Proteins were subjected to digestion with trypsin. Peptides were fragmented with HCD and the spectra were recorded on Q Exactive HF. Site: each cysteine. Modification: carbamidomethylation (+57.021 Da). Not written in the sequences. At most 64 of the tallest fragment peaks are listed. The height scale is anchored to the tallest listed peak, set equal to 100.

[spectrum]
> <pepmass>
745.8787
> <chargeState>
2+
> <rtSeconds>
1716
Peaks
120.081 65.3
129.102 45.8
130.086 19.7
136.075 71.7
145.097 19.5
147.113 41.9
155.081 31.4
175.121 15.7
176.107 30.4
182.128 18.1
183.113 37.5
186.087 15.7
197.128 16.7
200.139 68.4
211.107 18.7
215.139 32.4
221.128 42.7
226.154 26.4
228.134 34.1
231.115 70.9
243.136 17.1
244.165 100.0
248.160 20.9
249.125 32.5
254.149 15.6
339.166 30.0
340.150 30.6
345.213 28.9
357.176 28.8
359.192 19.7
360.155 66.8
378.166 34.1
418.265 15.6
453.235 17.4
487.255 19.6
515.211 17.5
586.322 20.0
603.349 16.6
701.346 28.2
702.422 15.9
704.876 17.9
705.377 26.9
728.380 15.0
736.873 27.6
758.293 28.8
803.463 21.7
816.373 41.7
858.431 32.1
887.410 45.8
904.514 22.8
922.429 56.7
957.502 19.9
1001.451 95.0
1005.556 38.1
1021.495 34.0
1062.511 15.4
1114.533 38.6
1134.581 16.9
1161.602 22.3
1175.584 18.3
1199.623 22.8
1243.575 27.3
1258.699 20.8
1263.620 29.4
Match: QVELVNNM[Oxidation]EGLTK
Match confidence: confident
PTMs: oxidation on M8
Theoretical neutral mass: 1489.7446 Da
Precursor mass error: -1.2 ppm
Share of listed intensity explained: 30%
Bond coverage: 7 of 12
Order not fixed by the main ion series: Q1-V2, N6-E9, G10-L11
Interpreted peaks: y1 147.113; y2 248.160; y4 418.265; y8 922.429; y9 1021.495; y10 1134.581; y11 1263.620; b2 228.134; b3 357.176; y1-H2O 129.102; y1-NH3 130.086; y8-CH4SO 858.431; y9-CH4SO 957.502; y11-CH4SO 1199.623; b2-NH3 211.107; b3-H2O 339.166; b3-NH3 340.150; b4-NH3 453.235; a2 200.139; precursor-H2O++ 736.873